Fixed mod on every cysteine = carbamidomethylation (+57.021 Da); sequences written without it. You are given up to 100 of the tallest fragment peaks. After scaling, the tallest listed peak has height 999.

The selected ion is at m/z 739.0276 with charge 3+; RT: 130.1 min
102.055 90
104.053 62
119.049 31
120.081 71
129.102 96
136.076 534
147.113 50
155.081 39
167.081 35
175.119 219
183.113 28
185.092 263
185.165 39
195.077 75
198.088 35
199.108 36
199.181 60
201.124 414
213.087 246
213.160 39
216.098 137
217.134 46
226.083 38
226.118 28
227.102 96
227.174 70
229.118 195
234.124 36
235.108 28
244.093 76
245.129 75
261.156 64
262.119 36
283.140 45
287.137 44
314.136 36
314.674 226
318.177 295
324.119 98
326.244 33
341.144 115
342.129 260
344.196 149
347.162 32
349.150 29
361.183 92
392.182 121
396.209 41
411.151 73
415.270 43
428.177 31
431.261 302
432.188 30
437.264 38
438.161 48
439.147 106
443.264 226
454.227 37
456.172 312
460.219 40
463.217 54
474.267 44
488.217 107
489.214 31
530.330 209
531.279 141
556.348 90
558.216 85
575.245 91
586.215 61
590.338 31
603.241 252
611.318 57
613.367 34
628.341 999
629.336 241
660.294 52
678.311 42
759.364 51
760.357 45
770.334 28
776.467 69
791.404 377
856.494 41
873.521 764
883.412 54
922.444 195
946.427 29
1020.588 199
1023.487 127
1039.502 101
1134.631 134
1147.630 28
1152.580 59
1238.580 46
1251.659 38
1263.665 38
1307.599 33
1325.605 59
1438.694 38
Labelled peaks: 175.119 y1 +R, 361.183 y3 +AD, 474.267 y4 +I, 628.341 y6 +PG, 314.674 y6++, 922.444 y8 +M[Oxidation]F, 1023.487 y9 +T, 1238.580 y12 +GGT, 1325.605 y13 +S, 1438.694 y14 +L, 229.118 b2 +DL, 392.182 b3 +Y, 463.217 b4 +A, 678.311 b6 +NT, 611.318 y6-NH3, 1307.599 y13-H2O, 660.294 b6-H2O, 759.364 b7-H2O, 760.357 b7-NH3, 201.124 a2, 198.088 int(GGT-H2O), 216.098 int(GGT), 287.137 int(ANT), 349.150 int(YAN), 454.227 int(PGIAD), 104.053 imm M, 120.081 imm F, 136.076 imm Y
Best match: DLYANTVLSGGTTM[Oxidation]FPGIADR (very strong, 99%)
Mods: oxidation on M14
Formula: C96H151N25O33S
Calculated mass: 2214.0627 Da
Intensity explained: 35%
Cleavages seen: 13 of 20
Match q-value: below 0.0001
Precursor neutral mass: 2214.061 Da
Residues the ladder does not order: D1-L2, N5-T6, G10-T12, M14-F15, P16-G17, A19-D20
Apparently also in the isolation window: DPENFPFVVIGNK (2+), giving 147.113 y1, 213.087 b2, 261.156 y2, 318.177 y3, 342.129 b3, 431.261 y4, 456.172 b4, 530.330 y5, 603.241 b5, 776.467 y7, 873.521 y8, 946.427 b8, 1020.588 y9, 1134.631 y10, 1263.665 y11

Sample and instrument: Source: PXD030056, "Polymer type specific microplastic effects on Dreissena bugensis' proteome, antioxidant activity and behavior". Biological source: Dreissena rostriformis bugensis. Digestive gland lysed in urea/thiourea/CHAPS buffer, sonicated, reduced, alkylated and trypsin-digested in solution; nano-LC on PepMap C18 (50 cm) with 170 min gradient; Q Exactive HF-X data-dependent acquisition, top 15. Conditions of this sample: material: digestive gland. For digestion, trypsin was used. Measured on Q Exactive HF-X.